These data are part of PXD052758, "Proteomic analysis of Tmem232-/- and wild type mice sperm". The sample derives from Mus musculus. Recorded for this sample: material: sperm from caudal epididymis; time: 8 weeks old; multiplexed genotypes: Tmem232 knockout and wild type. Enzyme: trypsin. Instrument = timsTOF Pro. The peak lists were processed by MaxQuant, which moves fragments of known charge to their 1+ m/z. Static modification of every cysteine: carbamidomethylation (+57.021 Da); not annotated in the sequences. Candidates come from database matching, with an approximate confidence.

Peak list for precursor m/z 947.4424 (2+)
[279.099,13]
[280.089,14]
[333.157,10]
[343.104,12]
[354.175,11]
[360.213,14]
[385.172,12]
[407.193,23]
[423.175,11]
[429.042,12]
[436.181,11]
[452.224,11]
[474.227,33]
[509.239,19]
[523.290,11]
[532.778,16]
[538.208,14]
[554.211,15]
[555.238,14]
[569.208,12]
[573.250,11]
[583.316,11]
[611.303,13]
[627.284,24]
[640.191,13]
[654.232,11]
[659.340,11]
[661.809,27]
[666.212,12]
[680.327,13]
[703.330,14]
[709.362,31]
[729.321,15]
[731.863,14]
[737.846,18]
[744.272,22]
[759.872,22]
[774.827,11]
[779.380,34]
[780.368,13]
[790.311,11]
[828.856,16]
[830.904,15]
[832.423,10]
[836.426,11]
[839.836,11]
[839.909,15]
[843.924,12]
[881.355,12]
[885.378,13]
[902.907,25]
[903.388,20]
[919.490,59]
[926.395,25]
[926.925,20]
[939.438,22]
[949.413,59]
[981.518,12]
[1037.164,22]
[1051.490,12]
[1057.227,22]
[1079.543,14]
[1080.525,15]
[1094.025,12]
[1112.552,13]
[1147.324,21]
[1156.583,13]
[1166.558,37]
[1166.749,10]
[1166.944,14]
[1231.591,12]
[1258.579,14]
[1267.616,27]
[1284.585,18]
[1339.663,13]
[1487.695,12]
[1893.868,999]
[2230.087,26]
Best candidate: KYDGYTSCPLVTGYNR (highly likely, 90%)
Elemental formula: C83H124N22O27S
Precursor error: -1.3 ppm
Matched intensity: 55%
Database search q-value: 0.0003
Observed mass: 1892.870 Da
Residues whose order the peaks leave open: K1-D3, G4-Y5, P9-L10, Y14-R16
Peak labels:
ion	m/z
p	1893.868
y8	919.490
y10	1166.558
y6	709.362
y11	1267.616
b5	627.284
b3	407.193
y4	509.239
b11	1284.585
y9	1079.543
y13	1487.695
y3	452.224